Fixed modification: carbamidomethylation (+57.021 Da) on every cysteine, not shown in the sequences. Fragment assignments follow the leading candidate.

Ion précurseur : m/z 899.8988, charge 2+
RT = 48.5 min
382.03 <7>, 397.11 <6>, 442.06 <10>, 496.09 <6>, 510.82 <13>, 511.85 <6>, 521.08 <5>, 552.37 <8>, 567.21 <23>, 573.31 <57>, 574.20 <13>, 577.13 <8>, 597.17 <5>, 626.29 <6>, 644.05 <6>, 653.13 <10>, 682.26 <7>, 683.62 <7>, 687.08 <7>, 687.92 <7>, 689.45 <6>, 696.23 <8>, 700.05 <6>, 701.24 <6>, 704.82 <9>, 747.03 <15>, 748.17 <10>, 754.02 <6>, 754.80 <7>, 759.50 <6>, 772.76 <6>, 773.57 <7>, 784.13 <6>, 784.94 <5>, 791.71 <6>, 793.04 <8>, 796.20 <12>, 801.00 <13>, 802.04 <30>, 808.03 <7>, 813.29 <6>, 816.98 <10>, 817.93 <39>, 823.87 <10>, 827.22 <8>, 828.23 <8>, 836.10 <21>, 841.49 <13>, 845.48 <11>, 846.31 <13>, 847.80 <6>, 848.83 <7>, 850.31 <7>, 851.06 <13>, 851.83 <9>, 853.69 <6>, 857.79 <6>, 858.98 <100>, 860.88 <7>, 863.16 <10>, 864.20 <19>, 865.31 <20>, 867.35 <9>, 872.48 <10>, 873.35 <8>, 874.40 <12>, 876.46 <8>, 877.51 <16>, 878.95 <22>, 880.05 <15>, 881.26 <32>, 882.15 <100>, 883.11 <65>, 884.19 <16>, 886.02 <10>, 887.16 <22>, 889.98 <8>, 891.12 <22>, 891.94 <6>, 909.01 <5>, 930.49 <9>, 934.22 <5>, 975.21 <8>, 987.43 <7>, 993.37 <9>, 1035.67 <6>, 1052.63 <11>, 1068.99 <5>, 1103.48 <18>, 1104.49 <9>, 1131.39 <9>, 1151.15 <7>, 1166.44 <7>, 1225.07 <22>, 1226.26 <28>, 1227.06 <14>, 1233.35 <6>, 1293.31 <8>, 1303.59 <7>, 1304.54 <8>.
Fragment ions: b6 at 567.21 | prec-18^2+ at 891.12 | y9 at 1103.48 | y9 M+1 at 1104.49 | y9^2+ at 552.37 | b7 at 696.23 | y11 at 1303.59 | b4 at 382.03 | y5 at 626.29 | b5 at 496.09
First choice: [Gln->pyro-Glu]-QNGVNAEGCLFDQHAR (0.90)
Modifications: cyclisation to pyroglutamate on the N-terminus
Precursor mass error: -1.2 ppm
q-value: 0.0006
Observed mass: 1797.783 Da
Order not fixed by the main ion series: Q1-V4, G8-F11, D12-R16

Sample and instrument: Proteins were proteolysed with trypsin. The peptide ions were fragmented by CID. Fragments were measured at unit resolution, so match them within 0.5 m/z.